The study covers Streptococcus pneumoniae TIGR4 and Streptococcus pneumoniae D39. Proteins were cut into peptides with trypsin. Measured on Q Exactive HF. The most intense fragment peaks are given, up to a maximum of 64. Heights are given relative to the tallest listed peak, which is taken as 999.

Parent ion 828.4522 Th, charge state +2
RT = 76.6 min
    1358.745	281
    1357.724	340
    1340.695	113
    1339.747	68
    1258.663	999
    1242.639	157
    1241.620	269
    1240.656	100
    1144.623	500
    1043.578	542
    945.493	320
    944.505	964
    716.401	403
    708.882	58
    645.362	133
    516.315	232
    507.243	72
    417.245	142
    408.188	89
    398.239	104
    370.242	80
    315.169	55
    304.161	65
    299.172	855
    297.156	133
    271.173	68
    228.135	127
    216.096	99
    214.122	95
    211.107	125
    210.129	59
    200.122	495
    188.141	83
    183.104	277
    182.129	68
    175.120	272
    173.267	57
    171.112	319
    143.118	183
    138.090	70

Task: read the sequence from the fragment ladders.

The precursor at m/z 828.4522 with charge 2+ has a neutral mass of 1654.890 Da.

y ladder, read from the C-terminal end, beginning with water plus a proton (19.018):
y1 175.120: +156.102 = R
y2 304.161: +129.041 = E
y3 417.245: +113.084 = L/I
y4 516.315: +99.070 = V
y5 645.362: +129.047 = E
y6 716.401: +71.039 = A
y8 944.505: +228.104 = a gap consistent with D + L/I, or E + V, or M + P, or N + N
y9 1043.578: +99.073 = V
y10 1144.623: +101.045 = T
y11 1258.663: +114.040 = N
y12 1357.724: +99.061 = V
How far from the last y ion to MH+? 298.17 = an unread stretch

b ladder, starting at 1.007 for a proton, read from the N-terminus:
b2 171.112: +170.105 = a gap consistent with A + V, or G + L/I
b3 299.172: +128.060 = Q
b4 398.239: +99.067 = V

These steps get as far as {170.105}QVNTV{228.104}AEVLER, leaving the gaps open. Mass does not tell L from I, so L stands for either.

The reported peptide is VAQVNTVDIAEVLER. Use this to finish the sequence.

170.105 = VA (calculated 170.106)
228.104 = DI (calculated 228.111)
Calculated mass 1654.889 Da; observed 1654.890 Da.

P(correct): 0.99
Identified fragments:
- a2, 143.118
- b2, 171.112
- y1, 175.120
- int. NT, 216.096
- int. QV, 228.135
- a3, 271.173
- int. VNT-H2O, 297.156
- b3, 299.172
- y2, 304.161
- int. VNT, 315.169
- a4, 370.242
- b4, 398.239
- y3, 417.245
- y4, 516.315
- y5, 645.362
- y6, 716.401
- y8, 944.505
- y9, 1043.578
- y10, 1144.623
- y11-H2O, 1240.656
- y11-NH3, 1241.620
- y11, 1258.663
- y12-NH3, 1340.695
- y12, 1357.724